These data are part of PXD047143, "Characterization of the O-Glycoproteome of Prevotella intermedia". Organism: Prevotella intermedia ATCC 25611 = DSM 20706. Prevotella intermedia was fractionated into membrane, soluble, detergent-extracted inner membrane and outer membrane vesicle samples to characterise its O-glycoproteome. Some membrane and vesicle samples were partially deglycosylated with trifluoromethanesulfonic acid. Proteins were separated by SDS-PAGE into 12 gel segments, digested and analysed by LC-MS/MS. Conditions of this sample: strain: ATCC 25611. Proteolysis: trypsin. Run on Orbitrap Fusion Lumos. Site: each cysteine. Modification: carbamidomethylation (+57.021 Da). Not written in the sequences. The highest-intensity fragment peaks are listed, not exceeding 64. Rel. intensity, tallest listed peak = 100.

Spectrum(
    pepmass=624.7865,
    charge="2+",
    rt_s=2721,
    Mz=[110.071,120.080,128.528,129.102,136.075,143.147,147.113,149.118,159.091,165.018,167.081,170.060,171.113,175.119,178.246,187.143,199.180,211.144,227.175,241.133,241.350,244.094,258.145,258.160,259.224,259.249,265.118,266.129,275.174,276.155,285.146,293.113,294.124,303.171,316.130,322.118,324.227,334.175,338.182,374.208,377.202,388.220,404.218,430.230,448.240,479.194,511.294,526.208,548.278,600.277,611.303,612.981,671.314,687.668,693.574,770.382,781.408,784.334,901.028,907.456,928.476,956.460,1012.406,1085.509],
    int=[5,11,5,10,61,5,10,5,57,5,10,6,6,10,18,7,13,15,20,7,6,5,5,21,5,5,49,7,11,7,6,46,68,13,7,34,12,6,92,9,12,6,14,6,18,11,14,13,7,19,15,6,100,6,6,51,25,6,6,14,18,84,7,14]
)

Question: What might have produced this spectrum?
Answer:
  YEWVAFDYR	secure, 99%

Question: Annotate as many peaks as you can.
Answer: y1 at 175.119 | y2 at 338.182 | y4 at 600.277 | y5 at 671.314 | y6 at 770.382 | y7 at 956.460 | y8 at 1085.509 | b2 at 293.113 | b3 at 479.194 | a2 at 265.118 | int. VA at 171.113 | int. EW at 316.130 | immonium F at 120.080 | immonium Y at 136.075 | immonium W at 159.091